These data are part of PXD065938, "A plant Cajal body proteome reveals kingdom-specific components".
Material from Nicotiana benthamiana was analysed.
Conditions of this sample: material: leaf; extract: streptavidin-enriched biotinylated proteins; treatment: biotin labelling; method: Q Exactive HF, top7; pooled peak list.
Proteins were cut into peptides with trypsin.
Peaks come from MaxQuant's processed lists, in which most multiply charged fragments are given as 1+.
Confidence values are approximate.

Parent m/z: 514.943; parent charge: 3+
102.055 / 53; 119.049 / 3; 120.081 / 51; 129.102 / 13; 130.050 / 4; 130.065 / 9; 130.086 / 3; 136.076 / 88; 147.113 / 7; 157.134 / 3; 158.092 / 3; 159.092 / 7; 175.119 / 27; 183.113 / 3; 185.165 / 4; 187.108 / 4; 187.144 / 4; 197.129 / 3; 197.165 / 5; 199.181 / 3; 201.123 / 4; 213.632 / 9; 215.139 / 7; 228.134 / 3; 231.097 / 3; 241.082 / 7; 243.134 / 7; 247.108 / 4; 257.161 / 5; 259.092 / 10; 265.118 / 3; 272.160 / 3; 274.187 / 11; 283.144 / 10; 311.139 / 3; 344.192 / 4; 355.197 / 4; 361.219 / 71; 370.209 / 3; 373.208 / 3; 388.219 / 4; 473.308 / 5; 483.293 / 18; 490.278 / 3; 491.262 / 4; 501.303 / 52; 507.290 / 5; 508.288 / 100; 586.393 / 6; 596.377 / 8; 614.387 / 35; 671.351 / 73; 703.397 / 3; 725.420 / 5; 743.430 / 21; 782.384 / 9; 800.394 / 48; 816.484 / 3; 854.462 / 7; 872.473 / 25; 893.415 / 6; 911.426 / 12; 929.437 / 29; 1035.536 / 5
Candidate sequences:
- KTASLLEEYFSVR | firm, 99%
Modifications: none
Formula: C70H111N17O22
Calculated mass: 1541.8090 Da
Bonds covered: 9 of 12
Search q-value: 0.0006
Stretches of unproven order: K1-S4
Peak identities:
mz,ion
102.055,immonium E
120.081,immonium F
136.076,immonium Y
158.092,y1-NH3
175.119,y1
183.113,internal SL-H2O
187.108,internal SV
201.123,internal SL
215.139,internal LE-CO
231.097,internal EE-CO
241.082,internal EE-H2O
243.134,internal LE
257.161,y2-NH3
259.092,internal EE
272.160,internal ASL
274.187,y2
283.144,internal YF-CO
311.139,internal YF
344.192,y3-NH3
361.219,y3
370.209,b4-H2O
373.208,internal TASL
388.219,b4
473.308,a5
483.293,b5-H2O
490.278,y4-H2O
491.262,y4-NH3
501.303,b5
508.288,y4
586.393,a6
596.377,b6-H2O
614.387,b6
671.351,y5
725.420,b7-H2O
743.430,b7
782.384,y6-H2O
800.394,y6
854.462,b8-H2O
872.473,b8
911.426,y7-H2O
929.437,y7
1035.536,b9